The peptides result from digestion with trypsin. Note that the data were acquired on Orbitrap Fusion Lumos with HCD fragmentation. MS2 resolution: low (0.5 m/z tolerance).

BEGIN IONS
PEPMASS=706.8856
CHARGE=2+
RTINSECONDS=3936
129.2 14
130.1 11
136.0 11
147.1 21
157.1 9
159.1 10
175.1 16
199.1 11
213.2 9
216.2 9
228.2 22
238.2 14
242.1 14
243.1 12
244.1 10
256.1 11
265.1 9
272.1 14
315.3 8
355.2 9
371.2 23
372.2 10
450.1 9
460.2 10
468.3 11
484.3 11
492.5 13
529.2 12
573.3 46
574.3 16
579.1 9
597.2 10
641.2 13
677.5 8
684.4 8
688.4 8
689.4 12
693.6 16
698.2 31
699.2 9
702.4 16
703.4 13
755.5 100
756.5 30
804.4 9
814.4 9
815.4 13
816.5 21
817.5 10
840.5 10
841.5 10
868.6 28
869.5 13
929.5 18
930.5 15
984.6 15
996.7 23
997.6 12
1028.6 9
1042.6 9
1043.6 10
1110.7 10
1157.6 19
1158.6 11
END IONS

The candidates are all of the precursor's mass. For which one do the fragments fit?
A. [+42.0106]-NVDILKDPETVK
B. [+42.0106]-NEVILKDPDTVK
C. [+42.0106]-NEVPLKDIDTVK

A, i.e. [+42.0106]-NVDILKDPETVK. The b and y ions that match come to 14 for A, 3 for B and 3 for C.

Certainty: 90%
Peaks accounted for: [(129.2, "y1-H2O or a1"), (147.1, "y1"), (157.1, "b1"), (228.2, "y2-H2O or a2"), (238.2, "b2-H2O"), (256.1, "b2"), (371.2, "b3"), (484.3, "b4"), (573.3, "y5"), (574.3, "y5 M+1"), (688.4, "y6"), (698.2, "p-H2O 2+"), (816.5, "y7"), (817.5, "y7 M+1"), (840.5, "b7"), (929.5, "y8"), (1042.6, "y9"), (1157.6, "y10"), (1158.6, "y10 M+1")]